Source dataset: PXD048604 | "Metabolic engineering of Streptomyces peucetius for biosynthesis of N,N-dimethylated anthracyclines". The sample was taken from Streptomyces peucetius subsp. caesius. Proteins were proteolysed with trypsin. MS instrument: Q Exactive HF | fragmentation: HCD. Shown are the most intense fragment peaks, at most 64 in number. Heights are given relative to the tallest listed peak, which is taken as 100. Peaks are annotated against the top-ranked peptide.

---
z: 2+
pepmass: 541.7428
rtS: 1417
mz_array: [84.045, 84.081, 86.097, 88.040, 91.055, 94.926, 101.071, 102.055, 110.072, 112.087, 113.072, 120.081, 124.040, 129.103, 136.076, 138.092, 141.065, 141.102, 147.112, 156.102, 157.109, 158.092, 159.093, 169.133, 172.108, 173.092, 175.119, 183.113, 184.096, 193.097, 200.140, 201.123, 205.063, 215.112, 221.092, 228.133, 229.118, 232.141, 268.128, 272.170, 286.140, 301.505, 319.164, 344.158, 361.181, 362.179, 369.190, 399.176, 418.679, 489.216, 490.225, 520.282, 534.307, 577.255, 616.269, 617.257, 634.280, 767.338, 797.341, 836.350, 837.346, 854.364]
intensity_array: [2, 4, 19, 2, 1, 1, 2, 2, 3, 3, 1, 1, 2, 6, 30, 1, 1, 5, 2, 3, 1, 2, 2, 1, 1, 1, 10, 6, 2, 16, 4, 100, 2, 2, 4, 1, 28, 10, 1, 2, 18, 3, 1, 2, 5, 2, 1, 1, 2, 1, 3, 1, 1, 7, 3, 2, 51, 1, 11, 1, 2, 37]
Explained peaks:
y1 +R 175.12
y2 +G 232.14
y3 +E 361.18
y4 +E 490.23
y5 +S 577.26
y6 +G 634.28
y7 +Y 797.34
y7++ 399.18
y8 +G 854.36
b2 +DL 229.12
b3 +G 286.14
y1-H2O 157.11
y1-NH3 158.09
y2-NH3 215.11
y3-NH3 344.16
y6-H2O 616.27
y6-NH3 617.26
y8-H2O 836.35
y8-NH3 837.35
y8-H2O++ 418.68
b3-H2O 268.13
a1 88.04
a2 201.12
internal GY-CO 193.10
internal GY 221.09
imm E-H2O 84.05
imm L/I 86.10
imm E 102.06
imm R-NH3 112.09
imm Y 136.08
Putative peptide: DLGYGSEEGR
ID confidence: 0.99
Modifications: none | Mass error: +3.2 ppm | Backbone bonds with an ion: 8 of 9 | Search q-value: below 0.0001 | Observed mass: 1081.471 Da